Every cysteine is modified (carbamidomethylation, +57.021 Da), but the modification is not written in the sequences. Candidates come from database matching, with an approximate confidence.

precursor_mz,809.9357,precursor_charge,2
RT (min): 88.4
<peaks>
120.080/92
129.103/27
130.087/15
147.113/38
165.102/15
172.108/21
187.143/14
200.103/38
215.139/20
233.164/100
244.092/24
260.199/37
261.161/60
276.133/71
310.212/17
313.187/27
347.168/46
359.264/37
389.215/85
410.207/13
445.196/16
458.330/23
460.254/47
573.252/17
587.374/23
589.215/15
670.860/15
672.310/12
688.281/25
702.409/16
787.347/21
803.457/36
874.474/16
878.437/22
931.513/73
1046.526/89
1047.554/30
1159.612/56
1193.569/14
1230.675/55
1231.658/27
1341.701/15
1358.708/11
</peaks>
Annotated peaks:
y1	147.113
y2	260.199
y3	359.264
y4	458.330
y5	587.374
y6	702.409
y7	803.457
y8	874.474
y9	931.513
y10	1046.526
y11	1159.612
y12	1230.675
y13	1358.708
b2	261.161
b3	389.215
b4	460.254
y1-H2O	129.103
y1-NH3	130.087
y13-NH3	1341.701
y13-H2O 2+	670.860
a2	233.164
int(QA-CO)	172.108
int(QA)	200.103
int(N[+0.9840]GA)	244.092
int(FQ)	276.133
int(QAL)	313.187
int(FQA)	347.168
immonium F	120.080
Proposed peptides:
1) IFQALN[+0.9840]GATDEVVLK (very strong, 99%)
PTMs: deamidation on N6 | Molecular formula: C73H119N17O24 | Precursor error: -2.8 ppm | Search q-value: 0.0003 | Protein match: Procollagen-lysine,2-oxoglutarate 5-dioxygenase 2 (Plod2, Q811A3) | Protein positions: 218-232 | Species: Rattus norvegicus | Observed mass: 1617.857 Da

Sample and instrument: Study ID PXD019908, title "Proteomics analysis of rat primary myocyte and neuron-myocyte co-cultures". Species: Rattus norvegicus. The sample: material: neonatal cardiomyocyte and sympathetic neuron co-culture cells; treatment: co-culture with sympathetic stellate neurons. Proteins were cut into peptides with trypsin. The instrument was Q Exactive.